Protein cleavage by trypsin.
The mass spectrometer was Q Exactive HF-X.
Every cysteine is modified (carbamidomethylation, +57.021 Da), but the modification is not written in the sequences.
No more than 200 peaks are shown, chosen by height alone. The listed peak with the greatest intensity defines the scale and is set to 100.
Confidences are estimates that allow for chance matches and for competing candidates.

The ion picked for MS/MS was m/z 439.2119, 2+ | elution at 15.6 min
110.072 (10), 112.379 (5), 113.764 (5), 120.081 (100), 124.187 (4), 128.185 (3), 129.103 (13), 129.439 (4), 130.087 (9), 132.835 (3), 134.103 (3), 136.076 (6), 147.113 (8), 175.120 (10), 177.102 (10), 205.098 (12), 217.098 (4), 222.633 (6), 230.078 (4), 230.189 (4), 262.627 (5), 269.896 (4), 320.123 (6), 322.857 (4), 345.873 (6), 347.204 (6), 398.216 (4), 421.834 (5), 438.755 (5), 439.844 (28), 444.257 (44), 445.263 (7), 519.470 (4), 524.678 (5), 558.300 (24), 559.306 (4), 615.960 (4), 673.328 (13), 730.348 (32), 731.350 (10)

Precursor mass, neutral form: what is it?
Neutral mass = 2 × (m/z − 1.00728) = 876.409 Da.

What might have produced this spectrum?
{"FGDNPATR": 0.99}

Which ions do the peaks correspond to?
y(1) (175.120), y(3) (347.204), y(4) (444.257), y(4)^2 (222.633), y(5) (558.300), y(6) (673.328), y(7) (730.348), b(2) (205.098), b(3) (320.123), a(2) (177.102), internal DN (230.078), imm F (120.081), y(4)+i (445.263), y(5)+i (559.306), y(7)+i (731.350)

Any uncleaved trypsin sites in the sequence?
Missed sites: 0.

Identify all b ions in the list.
b2 and b3.

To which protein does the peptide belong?
Uncharacterized protein Rv0250c (Rv0250c, O53672, Mycobacterium tuberculosis), residues 28 to 35.

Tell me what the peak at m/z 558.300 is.
The annotation at m/z 558.300 is y(5), which stands for the last 5 residues (NPATR), charge 1+.